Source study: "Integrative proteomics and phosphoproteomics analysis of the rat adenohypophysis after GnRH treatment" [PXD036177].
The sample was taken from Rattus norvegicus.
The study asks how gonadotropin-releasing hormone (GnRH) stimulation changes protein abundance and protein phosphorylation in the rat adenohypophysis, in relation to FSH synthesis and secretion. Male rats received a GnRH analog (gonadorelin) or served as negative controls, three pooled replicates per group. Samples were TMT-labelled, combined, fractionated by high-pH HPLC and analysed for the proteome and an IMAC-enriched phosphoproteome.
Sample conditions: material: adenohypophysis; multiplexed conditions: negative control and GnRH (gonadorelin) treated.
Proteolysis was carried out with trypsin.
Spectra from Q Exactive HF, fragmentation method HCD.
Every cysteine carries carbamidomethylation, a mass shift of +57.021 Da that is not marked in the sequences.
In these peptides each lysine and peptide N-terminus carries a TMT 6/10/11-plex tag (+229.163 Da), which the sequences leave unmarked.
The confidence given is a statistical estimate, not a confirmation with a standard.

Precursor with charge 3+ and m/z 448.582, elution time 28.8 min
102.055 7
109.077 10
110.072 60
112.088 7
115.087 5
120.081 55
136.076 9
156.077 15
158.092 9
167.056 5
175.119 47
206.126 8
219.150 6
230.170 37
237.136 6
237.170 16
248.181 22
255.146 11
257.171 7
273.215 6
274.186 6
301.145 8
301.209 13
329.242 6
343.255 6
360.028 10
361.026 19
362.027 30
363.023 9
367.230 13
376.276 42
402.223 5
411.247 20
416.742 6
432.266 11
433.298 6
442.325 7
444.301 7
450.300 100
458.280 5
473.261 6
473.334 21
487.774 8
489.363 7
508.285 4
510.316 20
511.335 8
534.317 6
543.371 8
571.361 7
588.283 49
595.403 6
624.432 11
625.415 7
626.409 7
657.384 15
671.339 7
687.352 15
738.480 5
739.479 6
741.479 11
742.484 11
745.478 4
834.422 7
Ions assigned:
  175.12 y1 +R
  274.19 y2 +V
  411.25 y3 +H
  206.13 y3^2
  510.32 y4 +V
  657.38 y5 +F
  402.22 b2 +GD
  473.26 b3 +A
  588.28 b4 +D
  687.35 b5 +V
  834.42 b6 +F
  158.09 y1-NH3
  110.07 imm H
  112.09 imm R-NH3
  120.08 imm F
  230.17 intact tag
Best hit: GDADVFVHVR, confident
Order not fixed by the main ion series: G1-D2